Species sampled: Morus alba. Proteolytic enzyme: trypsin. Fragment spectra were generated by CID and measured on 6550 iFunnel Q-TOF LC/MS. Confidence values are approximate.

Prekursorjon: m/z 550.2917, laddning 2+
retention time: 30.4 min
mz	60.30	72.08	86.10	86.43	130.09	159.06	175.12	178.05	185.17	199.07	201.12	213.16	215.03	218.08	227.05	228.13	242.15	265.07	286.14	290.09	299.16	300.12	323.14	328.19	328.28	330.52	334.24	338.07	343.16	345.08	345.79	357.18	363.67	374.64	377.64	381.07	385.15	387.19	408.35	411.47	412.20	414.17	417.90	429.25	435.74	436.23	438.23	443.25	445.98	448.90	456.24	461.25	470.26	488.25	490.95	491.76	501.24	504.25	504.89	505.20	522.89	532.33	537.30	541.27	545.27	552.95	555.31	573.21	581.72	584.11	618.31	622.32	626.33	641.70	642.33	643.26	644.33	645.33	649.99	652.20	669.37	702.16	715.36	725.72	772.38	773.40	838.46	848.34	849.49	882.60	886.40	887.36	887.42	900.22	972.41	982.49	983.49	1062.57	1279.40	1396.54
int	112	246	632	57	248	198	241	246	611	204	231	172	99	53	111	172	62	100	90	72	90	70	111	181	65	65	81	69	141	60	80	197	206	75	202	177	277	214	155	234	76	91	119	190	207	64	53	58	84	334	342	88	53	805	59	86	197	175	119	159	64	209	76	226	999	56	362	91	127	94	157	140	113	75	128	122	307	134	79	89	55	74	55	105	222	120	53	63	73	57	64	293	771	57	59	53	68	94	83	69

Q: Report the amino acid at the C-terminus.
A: Arginine (R)

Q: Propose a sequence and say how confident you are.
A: VLDGAVGTPDR (firm, 99%)

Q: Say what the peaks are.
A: {"545.27": "y(5)", "488.25": "y(4)", "887.42": "y(9)", "86.10": "imm L/I", "185.17": "a(2)", "555.31": "b(6)", "456.24": "b(5)", "644.33": "y(6)", "72.08": "imm V", "175.12": "y(1)", "772.38": "y(8)", "387.19": "y(3)", "328.19": "b(3)", "213.16": "b(2)", "228.13": "int GAV", "343.16": "int DGAV", "626.33": "y(6)-H2O", "537.30": "b(6)-H2O", "983.49": "y(10)-NH3", "715.36": "y(7)", "982.49": "y(10)-H2O", "438.23": "b(5)-H2O"}

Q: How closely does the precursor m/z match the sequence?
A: Theoretical m/z 550.2907; mass error +1.7 ppm.

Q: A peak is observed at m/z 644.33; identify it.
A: m/z 644.33 is identified as y(6), representing the last 6 residues (VGTPDR), charge 1+.

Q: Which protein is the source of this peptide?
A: Poly(RC)-binding protein 3 (L484_005636, W9SIR6, Morus notabilis), residues 123 to 133.